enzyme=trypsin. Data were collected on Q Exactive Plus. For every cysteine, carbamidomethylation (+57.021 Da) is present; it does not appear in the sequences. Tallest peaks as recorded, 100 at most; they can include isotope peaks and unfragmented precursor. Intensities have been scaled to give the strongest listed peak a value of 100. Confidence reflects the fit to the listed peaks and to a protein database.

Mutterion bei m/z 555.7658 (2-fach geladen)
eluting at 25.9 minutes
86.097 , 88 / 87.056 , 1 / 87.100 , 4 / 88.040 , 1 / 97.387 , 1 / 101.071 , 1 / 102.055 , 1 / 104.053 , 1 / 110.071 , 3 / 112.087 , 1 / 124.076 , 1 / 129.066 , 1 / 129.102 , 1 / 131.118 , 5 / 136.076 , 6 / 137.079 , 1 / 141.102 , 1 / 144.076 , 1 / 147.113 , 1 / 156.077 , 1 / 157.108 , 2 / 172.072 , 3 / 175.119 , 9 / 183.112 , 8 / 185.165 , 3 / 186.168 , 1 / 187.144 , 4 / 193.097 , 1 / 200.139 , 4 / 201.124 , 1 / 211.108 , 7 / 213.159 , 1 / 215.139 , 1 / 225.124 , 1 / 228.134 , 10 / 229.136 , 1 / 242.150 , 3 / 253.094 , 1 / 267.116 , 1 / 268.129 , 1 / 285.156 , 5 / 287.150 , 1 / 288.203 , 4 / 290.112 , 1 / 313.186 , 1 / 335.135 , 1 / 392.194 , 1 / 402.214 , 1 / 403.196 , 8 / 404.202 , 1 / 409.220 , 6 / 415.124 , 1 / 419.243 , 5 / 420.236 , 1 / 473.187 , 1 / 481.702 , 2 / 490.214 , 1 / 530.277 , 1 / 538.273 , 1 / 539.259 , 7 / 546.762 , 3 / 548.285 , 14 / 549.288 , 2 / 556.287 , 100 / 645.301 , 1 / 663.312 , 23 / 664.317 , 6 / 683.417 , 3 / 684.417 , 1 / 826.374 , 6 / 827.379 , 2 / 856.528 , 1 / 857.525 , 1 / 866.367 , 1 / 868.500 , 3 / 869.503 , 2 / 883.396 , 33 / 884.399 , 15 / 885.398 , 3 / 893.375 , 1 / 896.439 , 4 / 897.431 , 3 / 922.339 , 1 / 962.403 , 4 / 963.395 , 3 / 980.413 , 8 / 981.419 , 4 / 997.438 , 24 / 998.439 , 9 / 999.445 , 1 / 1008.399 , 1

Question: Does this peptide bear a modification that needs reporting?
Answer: No reportable modification.

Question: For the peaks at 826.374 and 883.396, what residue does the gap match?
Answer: The separation is 57.022, consistent with glycine (G) at residue mass 57.021.

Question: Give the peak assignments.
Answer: 175.12 = y1, 288.20 = y2, 419.24 = y3, 548.29 = y4, 663.31 = y5, 826.37 = y6, 883.40 = y7, 997.44 = y8, 228.13 = b2, 285.16 = b3, 157.11 = y1-H2O, 402.21 = y3-NH3, 530.28 = y4-H2O, 645.30 = y5-H2O, 866.37 = y7-NH3, 980.41 = y8-NH3, 490.21 = y8-H2O^2+, 211.11 = b2-NH3, 268.13 = b3-NH3, 200.14 = a2, 546.76 = parent-H2O^2+, 144.08 = int NG-CO, 172.07 = int NG, 335.14 = int NGY, 86.10 = L/I immonium, 87.06 = N immonium, 88.04 = D immonium, 102.06 = E immonium, 104.05 = M immonium, 112.09 = R-NH3 immonium, 136.08 = Y immonium, 87.10 = L/I immonium iso1, 137.08 = Y immonium iso1, 229.14 = b2 iso1, 549.29 = y4 iso1, 664.32 = y5 iso1, 827.38 = y6 iso1, 884.40 = y7 iso1, 885.40 = y7 iso2, 981.42 = y8-NH3 iso1, 998.44 = y8 iso1, 999.45 = y8 iso2

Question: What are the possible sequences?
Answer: INGYDEMIR (confident, 99%)

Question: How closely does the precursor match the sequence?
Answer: Against the calculated m/z of 555.7660, the error is -0.4 ppm.

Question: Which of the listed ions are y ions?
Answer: y1, y2, y3, y4, y5, y6, y7 and y8.